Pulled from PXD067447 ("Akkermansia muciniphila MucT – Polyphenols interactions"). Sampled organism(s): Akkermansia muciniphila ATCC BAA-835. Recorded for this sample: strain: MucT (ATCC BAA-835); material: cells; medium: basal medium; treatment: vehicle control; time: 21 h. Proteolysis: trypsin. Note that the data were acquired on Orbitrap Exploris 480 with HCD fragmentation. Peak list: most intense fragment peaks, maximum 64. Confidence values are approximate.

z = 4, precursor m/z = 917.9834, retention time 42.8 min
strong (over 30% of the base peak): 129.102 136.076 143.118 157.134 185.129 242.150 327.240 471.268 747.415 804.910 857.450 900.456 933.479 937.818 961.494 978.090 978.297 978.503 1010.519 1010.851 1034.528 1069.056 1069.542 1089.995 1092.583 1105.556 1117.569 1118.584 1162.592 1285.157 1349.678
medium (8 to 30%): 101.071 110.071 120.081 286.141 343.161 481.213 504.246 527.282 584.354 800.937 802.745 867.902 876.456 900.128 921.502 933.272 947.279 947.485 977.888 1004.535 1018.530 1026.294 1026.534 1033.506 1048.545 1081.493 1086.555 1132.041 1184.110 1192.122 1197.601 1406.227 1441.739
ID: IAGIGDLFAIEGEFVTGKEIPSGHINTTYKATYR
Assignment confidence: 0.90
Other possibilities: n/a
Calculated monoisotopic mass: 3667.8886 Da; Error: +4.3 ppm; Intensity explained: 49%; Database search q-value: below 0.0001; From protein: Aminoglycoside phosphotransferase (Amuc_0729, B2UQ31); Taxon: Akkermansia muciniphila
Fragment ions: imm. H at 110.07, imm. F at 120.08, imm. Y at 136.08, a2 at 157.13, b2 at 185.13, b3 at 242.15, int. IGD at 286.14, int. GIGD at 343.16, b6 at 527.28, y14 2+ at 804.91, y24 3+ at 900.13, y24 3+ 13C at 900.46, y25 3+ at 937.82, y26 3+ at 961.49, y27 3+ at 1010.52, y27 3+ 13C at 1010.85, y18 2+ at 1018.53, y19 2+ at 1069.06, y29 3+ at 1086.56, y30 3+ at 1105.56, y9 at 1117.57, y20 2+ at 1118.58, y21 2+ at 1192.12, y23 2+ at 1285.16, y24 2+ at 1349.68, y25 2+ at 1406.23, y26 2+ at 1441.74